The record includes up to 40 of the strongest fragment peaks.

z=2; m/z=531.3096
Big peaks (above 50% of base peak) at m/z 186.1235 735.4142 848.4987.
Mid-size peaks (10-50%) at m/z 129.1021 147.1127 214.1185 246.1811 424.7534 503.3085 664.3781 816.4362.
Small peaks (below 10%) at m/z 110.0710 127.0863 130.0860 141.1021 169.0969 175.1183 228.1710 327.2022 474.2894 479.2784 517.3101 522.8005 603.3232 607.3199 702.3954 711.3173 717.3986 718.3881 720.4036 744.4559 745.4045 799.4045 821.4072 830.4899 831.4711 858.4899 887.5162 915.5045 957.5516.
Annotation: 147.1127 is y1 +K, 246.1811 is y2 +V, 517.3101 is y4 +RD, 664.3781 is y5 +F, 735.4142 is y6 +A, 848.4987 is y7 +I, 424.7534 is y7^2, 474.2894 is y8^2 +V, 214.1185 is b2 +NV, 327.2022 is b3 +I, 816.4362 is b7, 915.5045 is b8 +V, 129.1021 is y1-H2O, 130.0860 is y1-NH3, 228.1710 is y2-H2O, 717.3986 is y6-H2O, 718.3881 is y6-NH3, 830.4899 is y7-H2O, 831.4711 is y7-NH3, 799.4045 is b7-NH3, 186.1235 is a2, 522.8005 is prec-NH3^2
Sequence: NVIAFRDVK
Match confidence: almost certain, 99%
Competing matches: none in contention
Mods: none | Formula: C48H80N14O13 | Calculated mass: 1060.6029 Da | Cleavages seen: 7 of 8 | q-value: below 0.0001 | Precursor neutral mass: 1060.605 Da

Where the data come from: Sample organism: Akkermansia muciniphila ATCC BAA-835. The sample: strain: MucT (ATCC BAA-835); material: cells; medium: basal medium; treatment: vehicle control; time: 12 h. Peptides were produced with trypsin as the protease. Mass spectrometer: Orbitrap Exploris 480. Fragmentation method: HCD.